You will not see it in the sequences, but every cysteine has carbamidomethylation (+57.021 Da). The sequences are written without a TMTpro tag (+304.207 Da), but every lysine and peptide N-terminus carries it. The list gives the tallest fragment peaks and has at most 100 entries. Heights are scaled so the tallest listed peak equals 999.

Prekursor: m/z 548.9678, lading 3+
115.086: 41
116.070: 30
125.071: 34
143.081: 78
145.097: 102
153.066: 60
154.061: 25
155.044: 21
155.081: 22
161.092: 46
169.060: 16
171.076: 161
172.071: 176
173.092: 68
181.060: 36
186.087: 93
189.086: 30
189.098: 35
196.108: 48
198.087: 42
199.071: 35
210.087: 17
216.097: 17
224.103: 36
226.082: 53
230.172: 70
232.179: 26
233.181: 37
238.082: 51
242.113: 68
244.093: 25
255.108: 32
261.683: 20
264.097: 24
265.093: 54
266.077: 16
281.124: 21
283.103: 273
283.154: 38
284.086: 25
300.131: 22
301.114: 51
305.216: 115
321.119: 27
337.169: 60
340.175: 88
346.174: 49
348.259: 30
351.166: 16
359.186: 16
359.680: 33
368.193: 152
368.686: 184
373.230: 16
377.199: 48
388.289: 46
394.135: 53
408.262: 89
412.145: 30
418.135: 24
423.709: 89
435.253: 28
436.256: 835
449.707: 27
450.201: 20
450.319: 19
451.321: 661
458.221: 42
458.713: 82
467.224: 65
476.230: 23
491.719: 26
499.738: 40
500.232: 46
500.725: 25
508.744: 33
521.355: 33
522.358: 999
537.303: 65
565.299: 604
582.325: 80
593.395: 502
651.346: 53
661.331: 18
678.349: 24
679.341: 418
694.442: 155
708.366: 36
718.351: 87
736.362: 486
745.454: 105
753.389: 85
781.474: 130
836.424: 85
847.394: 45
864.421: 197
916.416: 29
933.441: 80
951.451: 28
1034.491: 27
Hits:
#1 MENGQSTAAK, 0.99
Modifications: only the fixed ones
Chemical formula: C56[13C]14H119N15[15N]4O23S
Calculated monoisotopic mass: 1643.8798 Da
Error: +1.1 ppm
Explained intensity: 73%
Order not fixed by the main ion series: none
Annotation: 522.358 (y2+), 436.256 (b1+), 451.321 (y1+), 565.299 (b2+), 593.395 (y3+), 736.362 (b4+), 679.341 (b3+), 283.103 (ENG-H2O internal), 864.421 (b5+), 172.071 (NG internal), 171.076 (ST-H2O internal), 694.442 (y4+), 781.474 (y5+), 305.216 (intact tag), 145.097 (TA-CO internal), 186.087 (GQ internal), 408.262 (a1+), 718.351 (b4-H2O+), 836.424 (a5+), 933.441 (b6-H2O+), 143.081 (AA internal), 173.092 (TA internal), 537.303 (a2+), 226.082 (EN-H2O internal), 651.346 (a3+), 301.114 (ENG internal), 161.092 (ST-CO internal), 847.394 (b5-NH3+), 198.087 (QS-H2O internal), 115.086 (AA-CO internal), 708.366 (a4+), 189.086 (ST internal), 951.451 (b6+), 1034.491 (b7-H2O+), 244.093 (EN internal), 155.081 (TA-H2O internal), 300.131 (NGQ internal), 261.683 (y2++), 661.331 (b3-H2O+), 216.097 (QS internal)

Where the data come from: The sample derives from Homo sapiens. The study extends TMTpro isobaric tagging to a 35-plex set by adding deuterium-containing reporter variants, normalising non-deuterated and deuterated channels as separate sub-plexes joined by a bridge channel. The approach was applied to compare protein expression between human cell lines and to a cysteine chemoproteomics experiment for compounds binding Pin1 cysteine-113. Sample details: material: cells. Peptides were generated by digestion with trypsin. Precursors were fragmented using HCD.